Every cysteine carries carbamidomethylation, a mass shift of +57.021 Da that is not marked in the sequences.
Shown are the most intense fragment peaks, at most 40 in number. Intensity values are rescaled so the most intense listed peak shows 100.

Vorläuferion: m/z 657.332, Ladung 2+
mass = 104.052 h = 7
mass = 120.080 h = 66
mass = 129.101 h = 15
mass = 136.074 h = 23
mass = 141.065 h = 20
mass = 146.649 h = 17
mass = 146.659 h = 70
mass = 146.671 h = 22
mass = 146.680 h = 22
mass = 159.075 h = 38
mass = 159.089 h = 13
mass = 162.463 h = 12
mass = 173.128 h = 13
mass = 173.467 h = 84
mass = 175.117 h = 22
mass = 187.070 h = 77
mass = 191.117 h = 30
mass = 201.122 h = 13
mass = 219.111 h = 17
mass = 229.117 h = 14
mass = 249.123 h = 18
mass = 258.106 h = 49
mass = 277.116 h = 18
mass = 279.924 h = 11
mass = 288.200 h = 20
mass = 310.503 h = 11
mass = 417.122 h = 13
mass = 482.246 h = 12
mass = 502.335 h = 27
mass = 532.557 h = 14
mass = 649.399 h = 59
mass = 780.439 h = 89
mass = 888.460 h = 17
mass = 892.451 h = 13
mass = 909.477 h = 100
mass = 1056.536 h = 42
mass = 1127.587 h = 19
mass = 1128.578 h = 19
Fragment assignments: {"y1 +R": 175.117, "y2 +I": 288.200, "y4 +TL": 502.335, "y5 +F": 649.399, "y6 +M": 780.439, "y7 +E": 909.477, "y8 +F": 1056.536, "y9 +A": 1127.587, "b2 +GE": 187.070, "b3 +A": 258.106, "y7-17": 892.451, "a2": 159.075, "internal AF-28": 191.117, "internal AF": 219.111, "internal FT": 249.123, "internal FE": 277.116, "Imm-M": 104.052, "Imm-F": 120.080}
Leading candidate: GEAFEMFTLIR (confidence 99%)
Modified residues: none
Molecular formula: C60H92N14O17S
Matched intensity: 62%
Backbone bonds with an ion: 8 of 10
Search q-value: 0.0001
Protein match: Galectin-4 (H4Q32_014152, A0ABQ8LTT7)
Taxon: Labeo rohita
Measured neutral mass: 1312.649 Da

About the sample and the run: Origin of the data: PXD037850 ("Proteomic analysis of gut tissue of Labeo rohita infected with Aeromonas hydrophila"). The sample was prepared from Labeo rohita. SDS lysis, FASP trypsin digestion, C18 tip cleanup; 1 ug peptides on Easy-nLC 1200 with Orbitrap Fusion, 120 min gradient, DDA, label-free quantification. Recorded for this sample: material: intestine tissue; treatment: vehicle (PBS injection); time: 48 hours post infection. The enzyme used for digestion was trypsin. Instrument = Orbitrap Fusion; fragmentation = HCD.